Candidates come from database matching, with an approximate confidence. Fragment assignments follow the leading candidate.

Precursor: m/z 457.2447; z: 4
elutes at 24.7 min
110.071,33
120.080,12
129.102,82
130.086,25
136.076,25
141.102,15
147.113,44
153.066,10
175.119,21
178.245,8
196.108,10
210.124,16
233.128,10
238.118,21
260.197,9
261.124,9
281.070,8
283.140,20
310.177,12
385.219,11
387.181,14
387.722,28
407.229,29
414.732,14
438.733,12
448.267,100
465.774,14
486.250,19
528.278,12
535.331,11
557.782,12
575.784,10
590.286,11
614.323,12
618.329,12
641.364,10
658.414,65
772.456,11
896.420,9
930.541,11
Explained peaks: 147.113 -> y1 +K | 310.177 -> y2 +Y | 407.229 -> y3 +P | 930.541 -> y8 | 465.774 -> y8 2+ | 614.323 -> y10 2+ +C[+57.0215]H | 387.181 -> b3 +[+26.0157]-RGM[+15.9949] | 486.250 -> b4 +V | 896.420 -> b7 +LC[+57.0215]H | 129.102 -> y1-H2O | 130.086 -> y1-NH3 | 535.331 -> b5-CH4SO | 283.140 -> internal-PGQ | 110.071 -> imm(H) | 136.076 -> imm(Y)
Proposed peptide: [+26.0157]-RGM[+15.9949]VLC[+57.0215]HPGQIKPYK
ID confidence: strong, 85%
Modifications: an acetaldehyde adduct on the N-terminus, oxidation on M3 and carbamidomethylation on C6
Calculated mass: 1824.9491 Da
Precursor error: +0.3 ppm
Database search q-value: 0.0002
Protein: Elongation factor Tu (tuf, A0A2G9IHV0)
Residues: 290-304
Organism: Prevotella intermedia
Neutral mass: 1824.950 Da

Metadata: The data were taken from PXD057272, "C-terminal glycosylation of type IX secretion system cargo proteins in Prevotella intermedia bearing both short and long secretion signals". Organism(s): Prevotella intermedia ATCC 25611 = DSM 20706. Sample details: strain: ATCC 25611; medium: brain-heart infusion and tryptic soy broth with hemin, vitamin K and cysteine; time: 24 h growth. Proteolysis was carried out with trypsin. Recorded on Orbitrap Fusion Lumos.